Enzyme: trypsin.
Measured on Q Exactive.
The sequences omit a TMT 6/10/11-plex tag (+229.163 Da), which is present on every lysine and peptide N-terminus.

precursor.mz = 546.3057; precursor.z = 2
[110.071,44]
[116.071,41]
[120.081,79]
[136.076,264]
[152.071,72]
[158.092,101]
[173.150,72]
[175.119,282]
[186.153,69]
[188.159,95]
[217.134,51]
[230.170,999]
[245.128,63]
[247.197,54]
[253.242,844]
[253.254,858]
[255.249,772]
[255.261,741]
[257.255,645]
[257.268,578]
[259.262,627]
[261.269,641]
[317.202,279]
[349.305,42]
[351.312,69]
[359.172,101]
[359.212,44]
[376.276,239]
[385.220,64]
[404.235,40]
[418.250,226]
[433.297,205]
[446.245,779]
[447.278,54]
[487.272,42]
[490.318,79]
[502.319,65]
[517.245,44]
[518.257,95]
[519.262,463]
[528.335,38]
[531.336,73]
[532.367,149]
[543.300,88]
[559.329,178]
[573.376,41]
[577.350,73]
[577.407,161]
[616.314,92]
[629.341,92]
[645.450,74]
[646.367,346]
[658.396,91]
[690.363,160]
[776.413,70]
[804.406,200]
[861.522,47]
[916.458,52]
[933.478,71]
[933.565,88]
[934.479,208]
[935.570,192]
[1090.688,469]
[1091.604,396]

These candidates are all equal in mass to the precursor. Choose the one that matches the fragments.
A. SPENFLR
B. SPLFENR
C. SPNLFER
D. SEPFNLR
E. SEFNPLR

Candidate D. Number of matched b and y ions: 4 for A, 2 for B, 2 for C, 7 for D and 5 for E.

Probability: 99%
Fragment annotation: 120.081: imm(F), 158.092: y(1)-NH3, 175.119: y(1), 230.170: intact tag, 317.202: b(1), 385.220: y(3)-NH3, 418.250: a(2), 446.245: b(2), 543.300: b(3), 629.341: y(5)-NH3, 646.367: y(5), 690.363: b(4), 776.413: a(5), 804.406: b(5), 1091.604: precursor